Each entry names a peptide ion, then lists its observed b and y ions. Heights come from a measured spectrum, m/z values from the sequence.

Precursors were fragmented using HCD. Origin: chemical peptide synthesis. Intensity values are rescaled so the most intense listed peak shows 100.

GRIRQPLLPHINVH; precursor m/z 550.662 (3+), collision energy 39
156.077 100 y1
214.130 2 b2
242.161 5 b4^2+
255.145 9 y2
306.190 3 b5^2+
310.169 3 y5^2+
354.717 2 b6^2+
358.696 2 y6^2+
369.188 5 y3
411.259 10 b7^2+
467.801 37 b8^2+
482.272 3 y4
483.315 2 b4
516.327 29 b9^2+
584.857 74 b10^2+
611.374 1 b5
641.399 9 b11^2+
698.420 34 b12^2+
716.384 3 y6
747.954 1 b13^2+
821.510 2 b7
934.594 4 b8
1031.647 2 b9

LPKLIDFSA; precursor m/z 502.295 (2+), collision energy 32
177.087 100 y2
211.144 10 b2
324.155 7 y3
339.239 12 b3
340.721 5 b6^2+
414.255 8 b7^2+
439.182 2 y4
445.753 28 y8^2+
452.323 22 b4
457.771 9 b8^2+
552.266 2 y5
565.407 14 b5
665.350 2 y6
680.434 30 b6
793.445 11 y7
827.503 48 b7
890.498 31 y8
914.535 9 b8

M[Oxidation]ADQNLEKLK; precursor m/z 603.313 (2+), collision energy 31
147.113 58 y1
219.080 70 b2
260.197 48 y2
334.107 35 b3
388.292 46 y3
436.764 9 y7^2+
462.165 12 b4
494.277 27 y8^2+
517.334 29 y4
529.796 17 y9^2+
576.208 11 b5
630.419 28 y5
689.292 18 b6
744.461 48 y6
818.335 15 b7
872.520 50 y7
946.430 7 b8
987.547 100 y8
1058.584 32 y9

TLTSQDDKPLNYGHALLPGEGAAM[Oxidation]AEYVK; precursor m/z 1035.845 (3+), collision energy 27
215.139 11 b2
619.790 11 y12^2+
761.331 4 b7
785.878 30 b14^2+
821.397 52 b15^2+
877.939 81 b16^2+
889.426 4 b8
934.481 93 b17^2+
955.455 7 y9
1003.986 7 y19^2+
1076.039 4 b20^2+
1109.054 11 y21^2+
1141.519 4 y11
1175.587 15 b23^2+
1230.615 4 y23^2+
1238.572 100 y12
1351.656 19 y13
1446.198 4 y27^2+
1464.740 7 y14
1535.777 7 y15